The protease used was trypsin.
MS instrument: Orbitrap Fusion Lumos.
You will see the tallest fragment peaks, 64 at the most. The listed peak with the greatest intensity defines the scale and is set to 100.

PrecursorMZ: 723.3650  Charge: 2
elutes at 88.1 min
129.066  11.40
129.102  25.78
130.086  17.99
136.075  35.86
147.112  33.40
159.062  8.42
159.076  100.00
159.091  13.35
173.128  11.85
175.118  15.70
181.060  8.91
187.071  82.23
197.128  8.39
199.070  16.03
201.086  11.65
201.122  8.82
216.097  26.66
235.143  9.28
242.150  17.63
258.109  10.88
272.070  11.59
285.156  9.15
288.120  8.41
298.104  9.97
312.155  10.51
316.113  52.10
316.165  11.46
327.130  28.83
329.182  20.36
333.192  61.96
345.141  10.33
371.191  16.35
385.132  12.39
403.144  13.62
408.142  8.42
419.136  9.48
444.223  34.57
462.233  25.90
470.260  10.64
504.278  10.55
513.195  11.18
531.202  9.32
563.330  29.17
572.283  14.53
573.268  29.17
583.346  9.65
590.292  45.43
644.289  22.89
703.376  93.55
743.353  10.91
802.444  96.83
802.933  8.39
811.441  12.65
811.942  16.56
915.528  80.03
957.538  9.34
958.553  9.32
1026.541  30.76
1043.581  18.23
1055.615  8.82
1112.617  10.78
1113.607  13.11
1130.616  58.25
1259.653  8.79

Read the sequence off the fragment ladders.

The precursor's neutral mass is 1444.715 Da, given m/z 723.3650 and charge 2+.

Reading from the C-terminal end, the y series starts at water plus a proton (19.018):
y1 147.112: +128.094 = K
y2 333.192: +186.080 = W
y3 462.233: +129.041 = E
y4 590.292: +128.059 = Q
y5 703.376: +113.084 = L/I
y6 802.444: +99.068 = V
y7 915.528: +113.084 = L/I
y8 1043.581: +128.053 = Q
y9 1130.616: +87.035 = S
y10 1259.653: +129.037 = E
The whole peptide (MH+) lies 186.07 above the last y ion, matching a mass that would fit W, or A + D, or E + G

b-ion series, N-terminus onward, starting at 1.007 (a proton):
b 187.071: +186.064 = a mass that would fit W, or A + D, or E + G
b 316.113: +129.042 = E
b 403.144: +87.031 = S
b 531.202: +128.058 = Q
b 644.289: +113.087 = L/I
b 743.353: +99.064 = V

That gives {186.064}ESQLVLQEWK; these steps do not settle the rest. Mass does not tell L from I, so L stands for either.

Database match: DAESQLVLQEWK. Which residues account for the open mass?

DA weighs 186.064, for the gap of 186.064.
The peptide's calculated mass is 1444.720 Da.

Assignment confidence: 99%
Interpreted peaks: 147.112 (y1), 333.192 (y2), 462.233 (y3), 590.292 (y4), 703.376 (y5), 802.444 (y6), 915.528 (y7), 1043.581 (y8), 1130.616 (y9), 1259.653 (y10), 187.071 (b2), 316.113 (b3), 403.144 (b4), 531.202 (b5), 644.289 (b6), 743.353 (b7), 129.102 (y1-H2O), 130.086 (y1-NH3), 316.165 (y2-NH3), 444.223 (y3-H2O), 572.283 (y4-H2O), 573.268 (y4-NH3), 1112.617 (y9-H2O), 298.104 (b3-H2O), 385.132 (b4-H2O), 513.195 (b5-H2O), 159.076 (a2), 288.120 (a3), 201.086 (internal AE), 216.097 (internal SQ), 242.150 (internal QL), 258.109 (internal QE), 327.130 (internal ESQ-H2O), 329.182 (internal SQL), 345.141 (internal ESQ), 371.191 (internal LQE), 470.260 (internal VLQE), 159.091 (immonium W)